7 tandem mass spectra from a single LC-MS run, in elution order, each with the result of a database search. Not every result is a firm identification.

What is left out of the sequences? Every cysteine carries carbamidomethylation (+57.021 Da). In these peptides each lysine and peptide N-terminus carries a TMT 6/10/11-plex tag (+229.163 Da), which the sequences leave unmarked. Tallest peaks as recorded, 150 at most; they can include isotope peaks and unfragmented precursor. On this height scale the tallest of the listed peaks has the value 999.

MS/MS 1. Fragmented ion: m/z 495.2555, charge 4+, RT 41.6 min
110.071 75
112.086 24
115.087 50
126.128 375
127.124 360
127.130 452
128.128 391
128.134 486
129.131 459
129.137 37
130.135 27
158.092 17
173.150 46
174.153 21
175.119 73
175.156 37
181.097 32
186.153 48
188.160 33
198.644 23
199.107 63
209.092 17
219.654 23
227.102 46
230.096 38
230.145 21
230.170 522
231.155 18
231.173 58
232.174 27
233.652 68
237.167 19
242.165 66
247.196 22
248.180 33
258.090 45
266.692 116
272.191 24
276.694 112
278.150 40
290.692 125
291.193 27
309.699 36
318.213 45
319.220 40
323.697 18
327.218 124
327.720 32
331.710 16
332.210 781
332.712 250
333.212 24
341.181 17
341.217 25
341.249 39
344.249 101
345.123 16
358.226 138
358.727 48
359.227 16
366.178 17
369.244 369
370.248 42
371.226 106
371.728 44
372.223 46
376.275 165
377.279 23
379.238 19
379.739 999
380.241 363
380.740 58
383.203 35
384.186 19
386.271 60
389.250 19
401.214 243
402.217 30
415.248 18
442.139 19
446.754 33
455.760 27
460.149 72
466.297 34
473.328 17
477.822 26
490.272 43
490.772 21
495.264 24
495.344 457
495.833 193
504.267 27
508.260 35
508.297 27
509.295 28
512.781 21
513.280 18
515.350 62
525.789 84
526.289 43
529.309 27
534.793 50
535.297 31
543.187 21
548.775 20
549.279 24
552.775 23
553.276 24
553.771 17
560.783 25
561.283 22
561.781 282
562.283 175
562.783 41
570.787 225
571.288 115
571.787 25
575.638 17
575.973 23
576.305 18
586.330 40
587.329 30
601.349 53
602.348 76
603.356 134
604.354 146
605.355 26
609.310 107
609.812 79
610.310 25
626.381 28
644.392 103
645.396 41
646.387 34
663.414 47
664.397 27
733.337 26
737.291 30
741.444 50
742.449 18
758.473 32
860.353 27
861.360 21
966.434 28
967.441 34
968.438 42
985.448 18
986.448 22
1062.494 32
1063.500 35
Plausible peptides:
1. RPPT[+79.9663]PCSDPERK, near certain
Intensity explained: 61%
Protein match: HIRA-interacting protein 3 (HIRIP3, Q9BW71)
Annotated peaks:
376.275: y1
266.692: y2²⁺
758.473: y4
379.739: y4²⁺
560.783: y7²⁺
609.310: y8²⁺
386.271: b1
242.165: b2²⁺
290.692: b3²⁺
515.350: y2-NH3
644.392: y3-NH3
741.444: y4-NH3
371.226: y4-NH3²⁺
466.297: b2-NH3
233.652: b2-NH3²⁺
663.414: b4-H3PO4
332.210: b4-H3PO4²⁺
504.267: b7-H3PO4²⁺
561.781: b8-H3PO4²⁺
199.107: internal-PE-CO
209.092: internal-PE-H2O
227.102: internal-PE
230.096: internal-PC-CO
258.090: internal-PC
345.123: internal-PCS
383.203: internal-PER
460.149: internal-PCSD
112.086: imm(R-NH3)
230.170: cleaved tag
126.128: tag reporter
127.124: tag reporter
127.130: tag reporter
128.128: tag reporter
128.134: tag reporter
129.131: tag reporter
129.137: tag reporter
130.135: tag reporter
231.173: cleaved tag isotope
291.193: b3²⁺ isotope
332.712: b4-H3PO4²⁺ isotope
333.212: b4-H3PO4²⁺ 2nd isotope
371.728: y4-NH3²⁺ isotope
377.279: y1 isotope
380.241: y4²⁺ isotope
380.740: y4²⁺ 2nd isotope
561.283: y7²⁺ isotope
562.283: b8-H3PO4²⁺ isotope
562.783: b8-H3PO4²⁺ 2nd isotope
609.812: y8²⁺ isotope
610.310: y8²⁺ 2nd isotope
645.396: y3-NH3 isotope
742.449: y4-NH3 isotope

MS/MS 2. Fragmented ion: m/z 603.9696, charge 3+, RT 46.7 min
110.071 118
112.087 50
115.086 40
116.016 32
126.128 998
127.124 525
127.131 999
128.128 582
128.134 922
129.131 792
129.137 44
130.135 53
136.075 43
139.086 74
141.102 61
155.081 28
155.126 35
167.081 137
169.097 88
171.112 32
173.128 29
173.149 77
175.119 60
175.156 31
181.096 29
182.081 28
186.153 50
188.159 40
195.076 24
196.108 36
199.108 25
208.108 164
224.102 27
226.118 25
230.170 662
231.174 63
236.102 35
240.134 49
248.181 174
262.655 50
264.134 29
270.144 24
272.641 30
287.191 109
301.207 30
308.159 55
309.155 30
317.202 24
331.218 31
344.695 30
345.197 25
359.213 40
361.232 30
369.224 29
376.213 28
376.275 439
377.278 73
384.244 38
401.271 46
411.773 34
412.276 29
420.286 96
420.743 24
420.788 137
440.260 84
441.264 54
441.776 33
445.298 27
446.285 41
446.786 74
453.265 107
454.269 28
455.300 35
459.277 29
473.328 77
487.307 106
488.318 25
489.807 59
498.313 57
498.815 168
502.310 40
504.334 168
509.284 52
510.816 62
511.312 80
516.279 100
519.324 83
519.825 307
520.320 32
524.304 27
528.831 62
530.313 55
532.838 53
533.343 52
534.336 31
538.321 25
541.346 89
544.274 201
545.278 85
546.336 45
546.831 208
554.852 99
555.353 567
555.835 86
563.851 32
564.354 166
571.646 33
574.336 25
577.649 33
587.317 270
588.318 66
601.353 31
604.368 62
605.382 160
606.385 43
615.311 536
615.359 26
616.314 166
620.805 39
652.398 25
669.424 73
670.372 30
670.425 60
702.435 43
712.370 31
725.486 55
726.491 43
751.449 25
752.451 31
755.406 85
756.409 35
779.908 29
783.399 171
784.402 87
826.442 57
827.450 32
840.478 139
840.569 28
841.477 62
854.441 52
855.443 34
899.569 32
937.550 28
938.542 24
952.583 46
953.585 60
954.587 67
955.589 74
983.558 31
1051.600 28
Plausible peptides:
1. GPCAPAASS[+79.9663]PTQK, very likely
2. GPCAPAAS[+79.9663]SPTQK, long shot
Intensity explained: 55%
Protein match: Beta/gamma crystallin domain-containing protein 2 (CRYBG2, Q8N1P7)
Annotated peaks, taking the likeliest candidate:
376.275: y1
504.334: y2
702.435: y4
287.191: b1
384.244: b2
544.274: b3
615.311: b4
712.370: b5
783.399: b6
854.441: b7
487.307: y2-NH3
516.279: a3
587.317: a4
755.406: a6
826.442: a7
240.134: internal-APA
230.170: cleaved tag
126.128: tag reporter
127.124: tag reporter
127.131: tag reporter
128.128: tag reporter
128.134: tag reporter
129.131: tag reporter
129.137: tag reporter
130.135: tag reporter
231.174: cleaved tag isotope
377.278: y1 isotope
545.278: b3 isotope
588.318: a4 isotope
616.314: b4 isotope
756.409: a6 isotope
784.402: b6 isotope
827.450: a7 isotope
855.443: b7 isotope

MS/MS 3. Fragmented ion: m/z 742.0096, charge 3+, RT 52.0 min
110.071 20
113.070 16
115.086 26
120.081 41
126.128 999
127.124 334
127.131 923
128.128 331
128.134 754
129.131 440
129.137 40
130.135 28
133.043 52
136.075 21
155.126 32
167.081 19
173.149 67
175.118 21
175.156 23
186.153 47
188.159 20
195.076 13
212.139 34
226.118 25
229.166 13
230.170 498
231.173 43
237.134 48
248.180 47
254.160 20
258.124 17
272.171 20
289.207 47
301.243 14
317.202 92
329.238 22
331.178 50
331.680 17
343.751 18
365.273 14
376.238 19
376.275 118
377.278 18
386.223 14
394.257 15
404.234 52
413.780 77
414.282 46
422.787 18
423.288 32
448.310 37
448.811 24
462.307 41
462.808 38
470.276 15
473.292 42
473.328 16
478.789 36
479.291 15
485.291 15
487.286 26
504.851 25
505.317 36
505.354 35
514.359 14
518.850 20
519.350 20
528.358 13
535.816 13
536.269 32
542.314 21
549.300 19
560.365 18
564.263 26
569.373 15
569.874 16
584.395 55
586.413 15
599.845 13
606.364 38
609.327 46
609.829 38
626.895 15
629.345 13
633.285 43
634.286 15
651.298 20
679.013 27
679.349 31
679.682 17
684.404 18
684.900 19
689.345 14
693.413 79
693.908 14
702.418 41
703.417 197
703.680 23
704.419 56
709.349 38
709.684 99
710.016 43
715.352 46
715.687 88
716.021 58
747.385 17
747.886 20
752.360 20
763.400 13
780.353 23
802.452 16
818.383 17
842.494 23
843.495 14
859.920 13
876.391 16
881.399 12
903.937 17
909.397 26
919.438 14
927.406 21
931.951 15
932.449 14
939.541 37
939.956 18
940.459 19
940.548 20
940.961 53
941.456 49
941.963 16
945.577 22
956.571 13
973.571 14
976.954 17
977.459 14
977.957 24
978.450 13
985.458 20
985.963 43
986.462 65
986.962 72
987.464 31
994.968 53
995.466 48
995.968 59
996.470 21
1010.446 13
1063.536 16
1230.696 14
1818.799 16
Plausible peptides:
1. SSCS[+79.9663]FETCPRPTEK, very likely
2. SSCSFET[+79.9663]CPRPTEK, long shot
Intensity explained: 66%
Protein match: Myosin phosphatase Rho-interacting protein (MPRIP, Q6WCQ1)
Annotated peaks, taking the likeliest candidate:
376.275: y1
505.317: y2
606.364: y3
703.417: y4
956.571: y6
478.789: y6²⁺
609.327: y8²⁺
747.385: y10²⁺
317.202: b1
404.234: b2
564.263: b3
842.494: y5-NH3
939.541: y6-NH3
470.276: y6-NH3²⁺
386.223: b2-H2O
633.285: b4-H3PO4
780.353: b5-H3PO4
909.397: b6-H3PO4
1010.446: b7-H3PO4
289.207: a1
376.238: a2
536.269: a3
709.349: precursor-H3PO4³⁺
120.081: imm(F)
133.043: imm(C(cam))
230.170: cleaved tag
126.128: tag reporter
127.124: tag reporter
127.131: tag reporter
128.128: tag reporter
128.134: tag reporter
129.131: tag reporter
129.137: tag reporter
130.135: tag reporter
231.173: cleaved tag isotope
377.278: y1 isotope
479.291: y6²⁺ isotope
609.829: y8²⁺ isotope
634.286: b4-H3PO4 isotope
704.419: y4 isotope
747.886: y10²⁺ isotope
843.495: y5-NH3 isotope
940.548: y6-NH3 isotope

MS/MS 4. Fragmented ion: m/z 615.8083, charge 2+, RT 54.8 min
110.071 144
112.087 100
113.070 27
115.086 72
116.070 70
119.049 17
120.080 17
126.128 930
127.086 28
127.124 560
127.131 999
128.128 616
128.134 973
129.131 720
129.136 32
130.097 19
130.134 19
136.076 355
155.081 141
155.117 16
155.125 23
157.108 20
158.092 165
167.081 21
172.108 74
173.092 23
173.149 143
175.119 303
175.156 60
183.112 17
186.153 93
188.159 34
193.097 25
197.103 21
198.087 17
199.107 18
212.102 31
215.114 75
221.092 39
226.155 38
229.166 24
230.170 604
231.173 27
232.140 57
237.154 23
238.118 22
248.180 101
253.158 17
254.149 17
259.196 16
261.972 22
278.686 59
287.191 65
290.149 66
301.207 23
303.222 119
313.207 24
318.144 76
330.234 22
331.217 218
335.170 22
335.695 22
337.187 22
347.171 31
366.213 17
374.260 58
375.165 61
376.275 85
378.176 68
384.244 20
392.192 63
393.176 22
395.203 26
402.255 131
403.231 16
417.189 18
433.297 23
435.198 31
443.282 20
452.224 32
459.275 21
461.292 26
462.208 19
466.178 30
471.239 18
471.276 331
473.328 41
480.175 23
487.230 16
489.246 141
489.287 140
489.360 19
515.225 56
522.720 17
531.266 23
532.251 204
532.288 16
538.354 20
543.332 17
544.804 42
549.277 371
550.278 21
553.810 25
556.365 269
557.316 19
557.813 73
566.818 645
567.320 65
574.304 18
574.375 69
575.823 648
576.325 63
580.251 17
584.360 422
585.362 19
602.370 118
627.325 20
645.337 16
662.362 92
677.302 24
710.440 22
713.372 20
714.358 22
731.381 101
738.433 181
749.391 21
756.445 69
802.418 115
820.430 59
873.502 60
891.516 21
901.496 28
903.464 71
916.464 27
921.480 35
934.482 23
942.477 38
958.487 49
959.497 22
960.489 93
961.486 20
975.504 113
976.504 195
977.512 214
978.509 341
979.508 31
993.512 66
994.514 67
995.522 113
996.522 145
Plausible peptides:
1. TAS[+79.9663]LPGYGR, near certain
Intensity explained: 62%
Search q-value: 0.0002
Protein match: Actin-binding LIM protein 1 (ABLIM1, O14639)
Annotated peaks:
175.119: y1
232.140: y2
395.203: y3
452.224: y4
549.277: y5
662.362: y6
331.217: b1
402.255: b2
157.108: y1-H2O
158.092: y1-NH3
215.114: y2-NH3
378.176: y3-NH3
435.198: y4-NH3
532.251: y5-NH3
645.337: y6-NH3
731.381: y7-H3PO4
802.418: y8-H3PO4
384.244: b2-H2O
471.276: b3-H3PO4
584.360: b4-H3PO4
738.433: b6-H3PO4
901.496: b7-H3PO4
303.222: a1
374.260: a2
566.818: precursor-H3PO4²⁺
318.144: internal-PGY
375.165: internal-PGYG
112.087: imm(R-NH3)
136.076: imm(Y)
230.170: cleaved tag
126.128: tag reporter
127.124: tag reporter
127.131: tag reporter
128.128: tag reporter
128.134: tag reporter
129.131: tag reporter
129.136: tag reporter
130.134: tag reporter
231.173: cleaved tag isotope
550.278: y5 isotope
567.320: precursor-H3PO4²⁺ isotope
585.362: b4-H3PO4 isotope

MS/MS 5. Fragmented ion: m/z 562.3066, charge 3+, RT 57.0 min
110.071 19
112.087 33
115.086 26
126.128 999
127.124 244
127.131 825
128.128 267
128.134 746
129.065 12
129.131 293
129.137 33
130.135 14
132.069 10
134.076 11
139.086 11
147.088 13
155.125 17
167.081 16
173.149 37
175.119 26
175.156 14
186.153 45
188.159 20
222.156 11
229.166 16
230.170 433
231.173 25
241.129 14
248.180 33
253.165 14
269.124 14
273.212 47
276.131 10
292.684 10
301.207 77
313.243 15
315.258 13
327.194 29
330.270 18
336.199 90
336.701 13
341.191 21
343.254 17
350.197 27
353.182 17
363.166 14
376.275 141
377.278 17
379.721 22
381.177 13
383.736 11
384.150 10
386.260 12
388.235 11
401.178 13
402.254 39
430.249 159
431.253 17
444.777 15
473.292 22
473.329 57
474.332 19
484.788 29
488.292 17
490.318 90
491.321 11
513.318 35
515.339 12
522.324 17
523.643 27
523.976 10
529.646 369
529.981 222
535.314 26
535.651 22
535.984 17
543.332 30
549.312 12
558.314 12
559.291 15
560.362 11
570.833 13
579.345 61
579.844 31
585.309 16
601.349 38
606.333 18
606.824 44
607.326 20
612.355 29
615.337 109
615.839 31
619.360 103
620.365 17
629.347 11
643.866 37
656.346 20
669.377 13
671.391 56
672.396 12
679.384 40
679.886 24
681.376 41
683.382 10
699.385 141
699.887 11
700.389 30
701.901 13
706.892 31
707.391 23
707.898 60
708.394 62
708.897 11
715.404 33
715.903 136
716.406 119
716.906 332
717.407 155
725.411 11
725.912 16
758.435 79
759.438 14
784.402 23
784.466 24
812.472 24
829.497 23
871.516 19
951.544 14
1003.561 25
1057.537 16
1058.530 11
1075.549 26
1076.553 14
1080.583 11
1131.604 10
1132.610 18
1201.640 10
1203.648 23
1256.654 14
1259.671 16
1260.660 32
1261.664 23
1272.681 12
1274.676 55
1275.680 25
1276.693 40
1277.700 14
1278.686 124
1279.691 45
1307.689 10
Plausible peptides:
1. AEIS[+79.9663]SIRENK, very likely
Intensity explained: 65%
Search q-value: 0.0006
Protein match: Ankycorbin (RAI14, Q9P0K7)
Annotated peaks:
376.275: y1
490.318: y2
619.360: y3
388.235: y4²⁺
444.777: y5²⁺
488.292: y6²⁺
301.207: b1
430.249: b2
543.332: b3
473.292: y2-NH3
601.349: y3-H2O
758.435: y4-NH3
379.721: y4-NH3²⁺
871.516: y5-NH3
579.345: y8-H3PO4²⁺
643.866: y9-H3PO4²⁺
612.355: b4-H3PO4
699.385: b5-H3PO4
812.472: b6-H3PO4
484.788: b7-H3PO4²⁺
549.312: b8-H3PO4²⁺
606.333: b9-H3PO4²⁺
273.212: a1
402.254: a2
515.339: a3
529.646: precursor-H3PO4³⁺
112.087: imm(R-NH3)
230.170: cleaved tag
126.128: tag reporter
127.124: tag reporter
127.131: tag reporter
128.128: tag reporter
128.134: tag reporter
129.131: tag reporter
129.137: tag reporter
130.135: tag reporter
231.173: cleaved tag isotope
377.278: y1 isotope
431.253: b2 isotope
491.321: y2 isotope
529.981: precursor-H3PO4³⁺ isotope
579.844: y8-H3PO4²⁺ isotope
620.365: y3 isotope
700.389: b5-H3PO4 isotope
759.438: y4-NH3 isotope

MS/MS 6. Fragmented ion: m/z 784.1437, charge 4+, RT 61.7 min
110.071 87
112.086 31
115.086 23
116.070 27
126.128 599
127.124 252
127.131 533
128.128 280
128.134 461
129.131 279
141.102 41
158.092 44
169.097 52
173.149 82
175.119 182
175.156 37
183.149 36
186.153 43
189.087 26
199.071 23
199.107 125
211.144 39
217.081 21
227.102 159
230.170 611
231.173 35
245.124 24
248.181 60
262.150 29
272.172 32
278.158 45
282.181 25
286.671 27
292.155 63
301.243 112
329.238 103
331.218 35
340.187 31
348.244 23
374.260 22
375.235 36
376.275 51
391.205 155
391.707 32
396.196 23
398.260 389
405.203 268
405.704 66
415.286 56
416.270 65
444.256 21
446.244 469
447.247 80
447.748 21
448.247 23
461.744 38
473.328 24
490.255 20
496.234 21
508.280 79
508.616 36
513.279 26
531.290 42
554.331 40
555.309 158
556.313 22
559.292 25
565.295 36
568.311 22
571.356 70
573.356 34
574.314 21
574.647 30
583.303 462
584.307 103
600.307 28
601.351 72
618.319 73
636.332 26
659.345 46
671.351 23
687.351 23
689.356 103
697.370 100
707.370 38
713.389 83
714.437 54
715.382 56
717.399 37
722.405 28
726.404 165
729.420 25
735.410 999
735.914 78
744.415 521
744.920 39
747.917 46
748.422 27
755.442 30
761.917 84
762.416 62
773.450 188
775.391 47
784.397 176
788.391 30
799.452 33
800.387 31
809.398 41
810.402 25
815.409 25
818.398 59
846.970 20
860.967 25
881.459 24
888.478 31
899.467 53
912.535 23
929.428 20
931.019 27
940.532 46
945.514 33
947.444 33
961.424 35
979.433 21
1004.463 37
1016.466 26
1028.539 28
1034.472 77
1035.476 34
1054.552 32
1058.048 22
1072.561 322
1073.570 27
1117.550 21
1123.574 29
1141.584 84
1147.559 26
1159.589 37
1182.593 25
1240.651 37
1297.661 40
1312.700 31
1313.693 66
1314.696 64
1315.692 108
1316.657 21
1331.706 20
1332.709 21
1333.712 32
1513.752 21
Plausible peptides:
1. TDHPEIGEGKPTPALSEEASSS[+79.9663]SIR, toss-up
2. TDHPEIGEGKPTPALSEEASS[+79.9663]SSIR, long shot
3. TDHPEIGEGKPTPALS[+79.9663]EEASSSSIR, long shot
4. TDHPEIGEGKPTPALSEEAS[+79.9663]SSSIR, long shot
Protein match: MICOS complex subunit MIC60 (IMMT, Q16891)
Annotated peaks, taking the likeliest candidate:
175.119: y1
375.235: y3
331.218: b1
446.244: b2
583.303: b3
292.155: b3²⁺
809.398: b5
405.203: b5²⁺
461.744: b6²⁺
490.255: b7²⁺
761.917: b10²⁺
508.280: b10³⁺
860.967: b12²⁺
574.314: b12³⁺
158.092: y1-NH3
444.256: y4-H3PO4
531.290: y5-H3PO4
618.319: y6-H3PO4
689.356: y7-H3PO4
818.398: y8-H3PO4
947.444: y9-H3PO4
1034.472: y10-H3PO4
1513.752: y15-H3PO4
565.295: b3-H2O
396.196: b5-H2O²⁺
1147.559: b9-H2O
555.309: a3
282.181: internal-PAL
340.187: internal-PEI
601.351: internal-GEGK
110.071: imm(H)
112.086: imm(R-NH3)
230.170: cleaved tag
126.128: tag reporter
127.124: tag reporter
127.131: tag reporter
128.128: tag reporter
128.134: tag reporter
129.131: tag reporter
231.173: cleaved tag isotope
405.704: b5²⁺ isotope
447.247: b2 isotope
448.247: b2 2nd isotope
508.616: b10³⁺ isotope
556.313: a3 isotope
574.647: b12³⁺ isotope
584.307: b3 isotope
762.416: b10²⁺ isotope
810.402: b5 isotope
1035.476: y10-H3PO4 isotope

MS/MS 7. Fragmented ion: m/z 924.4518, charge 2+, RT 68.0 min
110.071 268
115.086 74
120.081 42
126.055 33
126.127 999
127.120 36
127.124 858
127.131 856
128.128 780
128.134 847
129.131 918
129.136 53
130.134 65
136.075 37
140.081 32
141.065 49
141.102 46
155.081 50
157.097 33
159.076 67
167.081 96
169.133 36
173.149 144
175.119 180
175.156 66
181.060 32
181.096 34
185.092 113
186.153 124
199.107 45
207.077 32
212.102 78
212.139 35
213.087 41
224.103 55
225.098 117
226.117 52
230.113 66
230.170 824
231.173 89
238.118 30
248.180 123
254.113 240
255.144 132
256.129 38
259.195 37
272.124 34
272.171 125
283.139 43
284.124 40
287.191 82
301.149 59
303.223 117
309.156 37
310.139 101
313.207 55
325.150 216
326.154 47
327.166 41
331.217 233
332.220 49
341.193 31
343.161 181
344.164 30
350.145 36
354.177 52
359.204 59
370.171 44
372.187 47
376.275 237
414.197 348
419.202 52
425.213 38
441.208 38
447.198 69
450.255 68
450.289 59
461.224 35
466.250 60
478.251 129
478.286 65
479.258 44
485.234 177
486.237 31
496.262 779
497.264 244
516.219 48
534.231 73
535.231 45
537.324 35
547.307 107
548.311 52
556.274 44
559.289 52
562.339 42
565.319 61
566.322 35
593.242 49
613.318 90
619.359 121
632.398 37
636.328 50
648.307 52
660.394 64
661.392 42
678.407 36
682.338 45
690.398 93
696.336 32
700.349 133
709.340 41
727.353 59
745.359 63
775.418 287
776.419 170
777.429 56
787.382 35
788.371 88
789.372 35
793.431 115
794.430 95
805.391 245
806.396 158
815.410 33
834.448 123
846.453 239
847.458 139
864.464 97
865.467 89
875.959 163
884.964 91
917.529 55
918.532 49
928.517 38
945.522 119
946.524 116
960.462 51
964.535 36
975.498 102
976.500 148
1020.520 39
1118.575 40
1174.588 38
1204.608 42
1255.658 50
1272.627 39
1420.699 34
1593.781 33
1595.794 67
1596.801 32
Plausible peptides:
1. TFS[+79.9663]LDAVPPDHSPR, near certain
Intensity explained: 62%
Protein match: Rhotekin (RTKN, Q9BST9)
Annotated peaks:
175.119: y1
272.171: y2
359.204: y3
496.262: y4
805.391: y7
975.498: y9
331.217: b1
478.286: b2
255.144: y2-NH3
341.193: y3-H2O
478.251: y4-H2O
787.382: y7-H2O
788.371: y7-NH3
1272.627: y12-H3PO4
547.307: b3-H3PO4
660.394: b4-H3PO4
775.418: b5-H3PO4
846.453: b6-H3PO4
945.522: b7-H3PO4
303.223: a1
450.289: a2
310.139: internal-PPD
350.145: internal-PDH
447.198: internal-PPDH
534.231: internal-PPDHS
110.071: imm(H)
120.081: imm(F)
230.170: cleaved tag
126.127: tag reporter
127.120: tag reporter
127.124: tag reporter
127.131: tag reporter
128.128: tag reporter
128.134: tag reporter
129.131: tag reporter
129.136: tag reporter
130.134: tag reporter
231.173: cleaved tag isotope
332.220: b1 isotope
479.258: y4-H2O isotope
497.264: y4 isotope
535.231: internal-PPDHS isotope
548.311: b3-H3PO4 isotope
661.392: b4-H3PO4 isotope
776.419: b5-H3PO4 isotope
777.429: b5-H3PO4 2nd isotope
789.372: y7-NH3 isotope
806.396: y7 isotope
847.458: b6-H3PO4 isotope
946.524: b7-H3PO4 isotope

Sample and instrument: The specimen is from Homo sapiens. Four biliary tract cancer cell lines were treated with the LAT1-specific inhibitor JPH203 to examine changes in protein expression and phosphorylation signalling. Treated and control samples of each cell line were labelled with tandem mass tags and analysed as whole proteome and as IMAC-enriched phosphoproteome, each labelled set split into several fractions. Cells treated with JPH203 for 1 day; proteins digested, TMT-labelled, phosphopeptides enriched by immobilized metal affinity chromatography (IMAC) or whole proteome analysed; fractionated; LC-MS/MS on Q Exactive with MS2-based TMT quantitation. Conditions of this sample: strain: HuCCT1; material: biliary tract cancer cells; extract: IMAC phosphopeptide enrichment. Proteins were subjected to digestion with trypsin. Data acquired on Q Exactive.